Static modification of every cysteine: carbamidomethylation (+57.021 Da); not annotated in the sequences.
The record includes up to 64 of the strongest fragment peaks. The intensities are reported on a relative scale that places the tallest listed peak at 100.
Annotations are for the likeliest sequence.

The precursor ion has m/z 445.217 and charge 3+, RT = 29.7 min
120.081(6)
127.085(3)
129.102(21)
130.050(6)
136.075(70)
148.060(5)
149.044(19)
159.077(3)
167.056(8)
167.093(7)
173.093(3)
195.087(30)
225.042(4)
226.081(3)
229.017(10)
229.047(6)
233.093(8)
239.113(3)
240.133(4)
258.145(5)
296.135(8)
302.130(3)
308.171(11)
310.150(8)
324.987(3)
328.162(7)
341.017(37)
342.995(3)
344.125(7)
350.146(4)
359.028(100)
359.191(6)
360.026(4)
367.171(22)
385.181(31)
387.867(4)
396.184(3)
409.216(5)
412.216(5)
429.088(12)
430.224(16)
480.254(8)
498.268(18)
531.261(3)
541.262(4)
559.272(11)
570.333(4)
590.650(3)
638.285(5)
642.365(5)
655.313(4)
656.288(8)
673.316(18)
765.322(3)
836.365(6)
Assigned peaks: Imm-Y = 136.075; int. GH-CO = 167.093; y2-H2O = 173.093; int. GH = 195.087; int. HT = 239.113; b2-H2O = 240.133; b2 = 258.145; int. GHT = 296.135; int. LGH = 308.171; y3-H2O = 310.150; y3 = 328.162; b3 = 359.191; y4-H2O = 367.171; y4 = 385.181; int. LGHT = 409.216; b4-H2O = 412.216; b4 = 430.224; y5-H2O = 480.254; y5 = 498.268; b5-H2O = 541.262; b5 = 559.272; b6-NH3 = 656.288; b6 = 673.316
Top candidate: KETAENYLGHTA
Chance of being right: 99%
PTMs: none
Elemental formula: C57H88N16O21
Calculated mass: 1332.6310 Da
Matched intensity: 50%
Bond coverage: 8 of 11
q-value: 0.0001
Measured neutral mass: 1332.629 Da
Order taken from the database: K1-E2, H10-A12

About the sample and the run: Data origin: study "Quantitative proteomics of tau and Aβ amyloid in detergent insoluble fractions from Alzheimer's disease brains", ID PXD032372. Source species: Homo sapiens. Sample details: material: frontal cortex; clinical group: Alzheimer's disease. Digest: Lys-N. Instrument: Orbitrap Eclipse, HCD.